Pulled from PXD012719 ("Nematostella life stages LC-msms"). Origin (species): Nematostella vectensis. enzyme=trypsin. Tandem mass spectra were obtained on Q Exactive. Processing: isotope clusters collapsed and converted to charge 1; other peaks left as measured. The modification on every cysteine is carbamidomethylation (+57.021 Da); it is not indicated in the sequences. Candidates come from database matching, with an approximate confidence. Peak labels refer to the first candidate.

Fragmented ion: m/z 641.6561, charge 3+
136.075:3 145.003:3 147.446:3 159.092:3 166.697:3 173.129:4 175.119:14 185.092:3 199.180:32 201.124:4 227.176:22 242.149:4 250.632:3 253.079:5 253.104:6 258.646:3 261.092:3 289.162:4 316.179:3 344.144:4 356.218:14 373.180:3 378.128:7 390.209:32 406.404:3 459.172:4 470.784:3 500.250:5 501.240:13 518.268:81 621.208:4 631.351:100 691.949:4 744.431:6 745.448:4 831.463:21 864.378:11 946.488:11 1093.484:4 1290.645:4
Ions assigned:
175.119: y1 +R
289.162: y2 +N
390.209: y3 +T
518.268: y4 +Q
631.351: y5 +L
316.179: y5 2+
744.431: y6 +L
831.463: y7 +S
946.488: y8 +D
227.176: b2 +LL
356.218: b3 +E
864.378: b7
373.180: y3-NH3
500.250: y4-H2O
501.240: y4-NH3
250.632: y4-H2O 2+
199.180: a2
173.129: internal SL-CO
201.124: internal SL
242.149: internal LQ
261.092: internal EM
344.144: internal DDL
378.128: internal FDD
459.172: internal DDLD
Best hit: LLEMFDDLDSLLQTNR
Assignment confidence: very strong, 99%
Mods: none; Formula: C83H135N21O29S; Mass error: +0.5 ppm; Explained intensity: 88%; Bonds covered: 11 of 15; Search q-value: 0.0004; Source protein: Alpha-N-acetylglucosaminidase (NEMVEDRAFT_v1g89359, A7RQ06); Taxon: Nematostella vectensis; Order not shown by the fragments: M4-D7